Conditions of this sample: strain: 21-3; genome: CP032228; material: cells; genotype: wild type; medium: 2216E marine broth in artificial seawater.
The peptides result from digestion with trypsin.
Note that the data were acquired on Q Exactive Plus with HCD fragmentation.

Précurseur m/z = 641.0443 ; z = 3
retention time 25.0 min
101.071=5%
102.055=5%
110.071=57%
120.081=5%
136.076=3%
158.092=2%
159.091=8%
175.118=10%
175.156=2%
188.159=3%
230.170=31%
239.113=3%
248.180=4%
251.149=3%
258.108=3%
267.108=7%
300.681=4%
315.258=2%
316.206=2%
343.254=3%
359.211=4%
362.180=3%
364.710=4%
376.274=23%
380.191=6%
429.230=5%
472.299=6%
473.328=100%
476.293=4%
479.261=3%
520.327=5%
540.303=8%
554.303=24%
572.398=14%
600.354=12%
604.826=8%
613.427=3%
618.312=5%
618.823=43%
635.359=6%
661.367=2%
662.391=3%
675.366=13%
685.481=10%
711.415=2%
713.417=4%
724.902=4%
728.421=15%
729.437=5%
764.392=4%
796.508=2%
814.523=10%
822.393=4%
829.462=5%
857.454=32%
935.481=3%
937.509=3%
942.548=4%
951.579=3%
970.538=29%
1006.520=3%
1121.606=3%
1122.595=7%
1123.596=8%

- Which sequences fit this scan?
  (tmt)-ELQQELHELVPK(tmt)
Confidence: 99%

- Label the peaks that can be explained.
  376.274 y1, 473.328 y2, 572.398 y3, 685.481 y4, 814.523 y5, 951.579 y6, 476.293 y6²⁺, 359.211 b1, 472.299 b2, 600.354 b3, 857.454 b5, 970.538 b6, 554.303 b7²⁺, 618.823 b8²⁺, 675.366 b9²⁺, 724.902 b10²⁺, 796.508 y5-H2O, 829.462 a5, 942.548 a6, 239.113 internal HE-CO, 251.149 internal LH, 258.108 internal QE, 267.108 internal HE, 362.180 internal ELH-H2O, 380.191 internal ELH, 479.261 internal HELV, 101.071 Q immonium, 102.055 E immonium, 110.071 H immonium, 230.170 cleaved tag

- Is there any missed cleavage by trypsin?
  The peptide contains none.